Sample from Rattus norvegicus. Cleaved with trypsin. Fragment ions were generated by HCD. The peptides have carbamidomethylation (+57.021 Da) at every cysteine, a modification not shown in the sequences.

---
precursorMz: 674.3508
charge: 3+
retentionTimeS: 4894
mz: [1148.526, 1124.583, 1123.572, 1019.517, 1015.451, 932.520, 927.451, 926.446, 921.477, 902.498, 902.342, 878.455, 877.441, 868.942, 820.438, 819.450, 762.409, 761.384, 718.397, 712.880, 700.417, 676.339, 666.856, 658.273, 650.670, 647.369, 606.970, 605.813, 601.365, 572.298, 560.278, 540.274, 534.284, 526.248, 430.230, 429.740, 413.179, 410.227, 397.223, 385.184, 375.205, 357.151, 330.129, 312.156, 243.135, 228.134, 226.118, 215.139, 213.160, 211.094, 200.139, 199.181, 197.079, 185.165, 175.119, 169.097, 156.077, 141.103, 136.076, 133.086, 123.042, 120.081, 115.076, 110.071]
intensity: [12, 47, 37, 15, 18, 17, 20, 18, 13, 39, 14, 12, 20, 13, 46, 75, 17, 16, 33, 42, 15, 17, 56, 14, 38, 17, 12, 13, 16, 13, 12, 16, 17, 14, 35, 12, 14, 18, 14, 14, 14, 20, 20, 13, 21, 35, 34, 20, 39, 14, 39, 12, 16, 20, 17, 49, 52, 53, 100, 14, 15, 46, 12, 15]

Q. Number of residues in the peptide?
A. A total of 19 residues.

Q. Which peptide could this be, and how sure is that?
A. APVDDVTLDYLTALHVAAH (99%)

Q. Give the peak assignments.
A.
| m/z | ion |
|---|---|
| 110.071 | imm(H) |
| 136.076 | imm(Y) |
| 141.103 | a2 |
| 156.077 | y1 |
| 169.097 | b2 |
| 312.156 | internal PVD |
| 330.129 | internal VDD |
| 397.223 | y4 |
| 410.227 | y8++ |
| 526.248 | internal PVDDV |
| 534.284 | y5 |
| 605.813 | y11++ |
| 647.369 | y6 |
| 650.670 | y18+++ |
| 712.880 | y13++ |
| 718.397 | y7 |
| 762.409 | y14++ |
| 819.450 | y8 |
| 877.441 | y16++ |
| 926.446 | b9 |
| 927.451 | b9 isotope |
| 932.520 | y9 |